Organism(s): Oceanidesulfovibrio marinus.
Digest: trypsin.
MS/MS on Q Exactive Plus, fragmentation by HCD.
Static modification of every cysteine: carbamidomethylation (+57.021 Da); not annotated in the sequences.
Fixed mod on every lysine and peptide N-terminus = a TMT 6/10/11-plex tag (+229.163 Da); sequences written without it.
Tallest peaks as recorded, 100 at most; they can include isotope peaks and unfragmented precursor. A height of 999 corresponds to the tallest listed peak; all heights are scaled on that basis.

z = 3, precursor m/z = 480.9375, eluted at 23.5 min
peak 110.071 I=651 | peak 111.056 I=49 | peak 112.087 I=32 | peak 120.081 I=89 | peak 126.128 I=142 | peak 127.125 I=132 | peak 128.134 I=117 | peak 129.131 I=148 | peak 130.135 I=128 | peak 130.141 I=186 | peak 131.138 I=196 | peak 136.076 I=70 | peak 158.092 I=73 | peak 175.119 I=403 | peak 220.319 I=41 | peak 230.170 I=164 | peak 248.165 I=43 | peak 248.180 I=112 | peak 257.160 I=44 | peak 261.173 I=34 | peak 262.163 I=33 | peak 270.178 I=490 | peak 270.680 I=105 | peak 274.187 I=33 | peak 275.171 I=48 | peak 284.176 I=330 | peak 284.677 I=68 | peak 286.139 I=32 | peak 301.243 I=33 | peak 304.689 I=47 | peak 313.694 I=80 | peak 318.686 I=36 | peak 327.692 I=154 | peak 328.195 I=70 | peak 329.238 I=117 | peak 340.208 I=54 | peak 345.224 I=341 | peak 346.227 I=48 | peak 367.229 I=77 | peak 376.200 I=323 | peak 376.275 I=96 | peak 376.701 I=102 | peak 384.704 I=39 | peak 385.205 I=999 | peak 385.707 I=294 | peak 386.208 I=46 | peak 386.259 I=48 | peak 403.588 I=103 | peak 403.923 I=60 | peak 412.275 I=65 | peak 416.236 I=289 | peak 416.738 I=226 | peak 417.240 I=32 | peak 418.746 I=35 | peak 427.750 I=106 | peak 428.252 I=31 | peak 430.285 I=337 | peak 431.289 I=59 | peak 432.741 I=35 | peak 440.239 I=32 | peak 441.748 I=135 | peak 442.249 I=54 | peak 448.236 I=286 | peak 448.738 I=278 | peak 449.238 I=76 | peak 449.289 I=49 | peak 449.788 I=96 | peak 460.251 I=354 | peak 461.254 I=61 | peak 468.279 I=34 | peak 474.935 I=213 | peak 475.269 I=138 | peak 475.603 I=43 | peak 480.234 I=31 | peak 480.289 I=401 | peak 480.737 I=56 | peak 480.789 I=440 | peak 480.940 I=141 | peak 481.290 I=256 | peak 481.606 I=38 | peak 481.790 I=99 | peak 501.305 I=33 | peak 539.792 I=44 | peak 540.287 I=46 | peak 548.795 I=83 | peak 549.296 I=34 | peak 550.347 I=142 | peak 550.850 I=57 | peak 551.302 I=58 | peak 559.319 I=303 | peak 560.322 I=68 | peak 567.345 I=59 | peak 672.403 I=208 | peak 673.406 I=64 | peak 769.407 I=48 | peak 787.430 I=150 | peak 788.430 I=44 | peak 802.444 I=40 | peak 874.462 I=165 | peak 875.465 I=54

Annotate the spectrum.
175.119 [y1 +R]; 274.187 [y2 +V]; 345.224 [y3 +A]; 460.251 [y4 +D]; 559.319 [y5 +V]; 672.403 [y6 +L]; 787.430 [y7 +D]; 874.462 [y8 +S]; 329.238 [b1 +V]; 430.285 [b2 +T]; 567.345 [b3 +H]; 284.176 [b3^2]; 327.692 [b4^2 +S]; 769.407 [b5 +D]; 385.205 [b5^2]; 441.748 [b6^2 +L]; 548.795 [b8^2 +VD]; 158.092 [y1-17]; 257.160 [y2-17]; 412.275 [b2-18]; 275.171 [b3-18^2]; 318.686 [b4-18^2]; 376.200 [b5-18^2]; 432.741 [b6-18^2]; 539.792 [b8-18^2]; 301.243 [a1]; 474.935 [p-18^3]; 480.940 [p^3]; 286.139 [internal VDA]; 110.071 [immonium H]; 112.087 [immonium R-17]; 230.170 [intact tag]; 126.128 [reporter ion]; 127.125 [reporter ion]; 128.134 [reporter ion]; 129.131 [reporter ion]; 130.135 [reporter ion]; 130.141 [reporter ion]; 131.138 [reporter ion]; 284.677 [b3^2 M+1]; 328.195 [b4^2 M+1]; 346.227 [y3 M+1]; 376.701 [b5-18^2 M+1]; 385.707 [b5^2 M+1]; 386.208 [b5^2 M+2]; 431.289 [b2 M+1]; 442.249 [b6^2 M+1]; 461.254 [y4 M+1]; 475.269 [p-18^3 M+1]; 475.603 [p-18^3 M+2]; 549.296 [b8^2 M+1]; 560.322 [y5 M+1]; 673.406 [y6 M+1]; 788.430 [y7 M+1]; 875.465 [y8 M+1]

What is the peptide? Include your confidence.
VTHSDLVDAVR 99%

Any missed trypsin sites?
None.

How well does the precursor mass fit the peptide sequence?
Calculated m/z: 480.9385; error: -2.0 ppm.

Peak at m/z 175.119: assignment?
The m/z 175.119 peak is y1, meaning the last residue (R), charge 1+.

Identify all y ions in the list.
y1, y2, y3, y4, y5, y6, y7 and y8.